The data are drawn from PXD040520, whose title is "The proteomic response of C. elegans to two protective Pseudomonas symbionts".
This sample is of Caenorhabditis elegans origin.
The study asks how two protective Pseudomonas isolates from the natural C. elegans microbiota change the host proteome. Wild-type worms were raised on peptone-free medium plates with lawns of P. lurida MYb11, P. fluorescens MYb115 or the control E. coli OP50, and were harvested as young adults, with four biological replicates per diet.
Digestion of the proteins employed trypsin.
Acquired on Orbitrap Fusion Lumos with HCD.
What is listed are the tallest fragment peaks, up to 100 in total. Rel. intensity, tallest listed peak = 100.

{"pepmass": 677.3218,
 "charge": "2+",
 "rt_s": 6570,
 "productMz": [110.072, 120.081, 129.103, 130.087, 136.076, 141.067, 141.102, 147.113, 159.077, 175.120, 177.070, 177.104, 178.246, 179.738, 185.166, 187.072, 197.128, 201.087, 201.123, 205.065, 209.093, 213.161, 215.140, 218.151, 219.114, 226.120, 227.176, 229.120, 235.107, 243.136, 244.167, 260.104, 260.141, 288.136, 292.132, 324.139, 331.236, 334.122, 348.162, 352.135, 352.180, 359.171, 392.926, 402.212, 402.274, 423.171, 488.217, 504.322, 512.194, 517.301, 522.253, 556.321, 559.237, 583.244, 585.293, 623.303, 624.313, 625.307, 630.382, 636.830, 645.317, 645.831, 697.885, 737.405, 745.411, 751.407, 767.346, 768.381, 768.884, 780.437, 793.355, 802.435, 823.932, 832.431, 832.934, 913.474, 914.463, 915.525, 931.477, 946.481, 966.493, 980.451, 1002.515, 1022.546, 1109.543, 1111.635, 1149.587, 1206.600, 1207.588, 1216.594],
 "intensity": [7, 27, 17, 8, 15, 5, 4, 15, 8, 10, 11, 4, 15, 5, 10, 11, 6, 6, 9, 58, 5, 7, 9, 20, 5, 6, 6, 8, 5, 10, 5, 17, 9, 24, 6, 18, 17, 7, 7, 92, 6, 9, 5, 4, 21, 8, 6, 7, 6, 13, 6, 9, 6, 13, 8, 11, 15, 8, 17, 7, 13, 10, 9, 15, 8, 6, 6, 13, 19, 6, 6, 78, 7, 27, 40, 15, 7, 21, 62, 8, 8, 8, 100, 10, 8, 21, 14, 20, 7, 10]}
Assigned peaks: 147.113 is y1, 218.151 is y2, 331.236 is y3, 402.274 is y4, 517.301 is y5, 630.382 is y6, 745.411 is y7, 802.435 is y8, 931.477 is y9, 1002.515 is y10, 1149.587 is y11, 1206.600 is y12, 205.065 is b2, 352.135 is b3, 423.171 is b4, 129.103 is y1-H2O, 130.087 is y1-NH3, 201.123 is y2-NH3, 913.474 is y9-H2O, 141.067 is b2-CH4SO, 288.136 is b3-CH4SO, 334.122 is b3-H2O, 359.171 is b4-CH4SO, 488.217 is b5-CH4SO, 177.070 is a2, 324.139 is a3, 159.077 is EG-CO internal, 187.072 is EG internal, 201.087 is AE internal, 219.114 is FA internal, 229.120 is DL internal, 120.081 is immonium F
Suggested sequence: M[Oxidation]GFAEGDLDALAK
Est. probability: 0.99
Modified residues: oxidation on M1 | Matched intensity: 57% | Bond coverage: 12 of 12 | From protein: Probable glutathione S-transferase 7 (gst-7, P91253) | Species: Caenorhabditis elegans | Precursor neutral mass: 1352.629 Da